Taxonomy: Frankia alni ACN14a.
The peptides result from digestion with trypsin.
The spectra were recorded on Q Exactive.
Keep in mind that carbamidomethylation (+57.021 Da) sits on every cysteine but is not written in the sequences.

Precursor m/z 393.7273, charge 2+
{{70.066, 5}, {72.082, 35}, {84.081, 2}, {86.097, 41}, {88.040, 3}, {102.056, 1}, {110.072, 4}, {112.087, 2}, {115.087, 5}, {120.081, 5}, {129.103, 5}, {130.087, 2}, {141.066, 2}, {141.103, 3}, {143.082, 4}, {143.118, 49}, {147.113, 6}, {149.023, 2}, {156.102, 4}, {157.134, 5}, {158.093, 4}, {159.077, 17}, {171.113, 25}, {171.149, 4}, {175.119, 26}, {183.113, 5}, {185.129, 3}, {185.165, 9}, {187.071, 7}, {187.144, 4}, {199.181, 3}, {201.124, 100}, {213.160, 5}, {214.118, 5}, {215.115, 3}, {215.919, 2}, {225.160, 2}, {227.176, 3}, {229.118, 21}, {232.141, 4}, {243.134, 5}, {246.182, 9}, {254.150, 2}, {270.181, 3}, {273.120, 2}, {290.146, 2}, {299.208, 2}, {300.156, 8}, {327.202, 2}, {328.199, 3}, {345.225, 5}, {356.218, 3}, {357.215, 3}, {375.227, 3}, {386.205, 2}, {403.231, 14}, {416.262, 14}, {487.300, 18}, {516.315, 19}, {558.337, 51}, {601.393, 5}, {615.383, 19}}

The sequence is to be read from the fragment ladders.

Charge 2+ and m/z 393.7273 put the neutral mass of the precursor at 785.440 Da.

y ladder, starting at 19.018 for water plus a proton, read from the C-terminus:
y1 175.119: +156.101 = R
y2 232.141: +57.022 = G
y3 345.225: +113.084 = L/I
y4 416.262: +71.037 = A
y5 487.300: +71.038 = A
y6 558.337: +71.037 = A
Last y ion to MH+: 228.11 = a gap consistent with D + L/I, or E + V, or M + P

b series, N-terminal end first, starting from the mass of a proton (1.007):
b2 229.118: +228.111 = a gap consistent with D + L/I, or E + V, or M + P
b3 300.156: +71.038 = A

From these steps alone: <228.111>AAALGR. Any L could be I.

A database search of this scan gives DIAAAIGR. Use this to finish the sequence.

228.111 Da is DI, whose residues add up to 228.111.
The peptide's calculated mass is 785.440 Da.

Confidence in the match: almost certain
What each peak is:
| m/z | ion |
|---|---|
| 175.12 | y1 +R |
| 232.14 | y2 +G |
| 345.23 | y3 +I |
| 416.26 | y4 +A |
| 487.30 | y5 +A |
| 558.34 | y6 +A |
| 229.12 | b2 +DI |
| 300.16 | b3 +A |
| 158.09 | y1-NH3 |
| 215.12 | y2-NH3 |
| 328.20 | y3-NH3 |
| 88.04 | a1 |
| 201.12 | a2 |
| 115.09 | AA-CO internal |
| 143.08 | AA internal |
| 157.13 | IA-CO internal |
| 185.13 | IA internal |
| 214.12 | AAA internal |
| 327.20 | IAAA internal |
| 86.10 | imm. L/I |
| 112.09 | imm. R-NH3 |
Likely co-fragmented peptide: AVVLLDR [z=2] - b2 171.11, b3 270.18, y2 290.15, y3 403.23, y4 516.32, y5 615.38